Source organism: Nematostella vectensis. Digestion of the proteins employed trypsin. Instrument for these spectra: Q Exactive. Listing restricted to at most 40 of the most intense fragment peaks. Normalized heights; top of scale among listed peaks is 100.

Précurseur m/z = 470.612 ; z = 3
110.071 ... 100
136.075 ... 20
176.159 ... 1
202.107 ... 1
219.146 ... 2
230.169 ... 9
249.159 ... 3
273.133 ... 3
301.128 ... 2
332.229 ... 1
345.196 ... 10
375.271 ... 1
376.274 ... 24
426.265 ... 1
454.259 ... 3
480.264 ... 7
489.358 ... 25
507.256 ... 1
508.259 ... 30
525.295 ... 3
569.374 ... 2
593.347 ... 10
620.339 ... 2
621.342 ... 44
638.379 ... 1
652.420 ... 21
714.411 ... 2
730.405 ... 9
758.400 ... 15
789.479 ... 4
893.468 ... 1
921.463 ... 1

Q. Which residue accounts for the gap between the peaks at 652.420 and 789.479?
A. A gap of 137.059 fits histidine (H), residue mass 137.059.

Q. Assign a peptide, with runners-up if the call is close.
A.
1) [+229.1629]-DYLHYIK[+229.1629]	secure, 99%

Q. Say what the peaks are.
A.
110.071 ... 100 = immonium H
136.075 ... 20 = immonium Y
176.159 ... 1 = ?
202.107 ... 1 = ?
219.146 ... 2 = ?
230.169 ... 9 = whole tag
249.159 ... 3 = ?
273.133 ... 3 = internal HY-CO
301.128 ... 2 = internal HY
332.229 ... 1 = ?
345.196 ... 10 = b1
375.271 ... 1 = ?
376.274 ... 24 = y1
426.265 ... 1 = ?
454.259 ... 3 = ?
480.264 ... 7 = a2
489.358 ... 25 = y2
507.256 ... 1 = ?
508.259 ... 30 = b2
525.295 ... 3 = ?
569.374 ... 2 = ?
593.347 ... 10 = a3
620.339 ... 2 = ?
621.342 ... 44 = b3
638.379 ... 1 = ?
652.420 ... 21 = y3
714.411 ... 2 = ?
730.405 ... 9 = a4
758.400 ... 15 = b4
789.479 ... 4 = y4
893.468 ... 1 = a5
921.463 ... 1 = b5

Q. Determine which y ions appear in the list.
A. y1, y2, y3 and y4.

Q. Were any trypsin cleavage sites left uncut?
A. Zero.

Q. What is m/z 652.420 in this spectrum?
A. The m/z 652.420 peak is y3, meaning the last 3 residues (YIK), charge 1+.

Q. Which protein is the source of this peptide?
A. Small ribosomal subunit protein uS17 (NEMVEDRAFT_v1g239074, A7RL80), residues 89 to 95.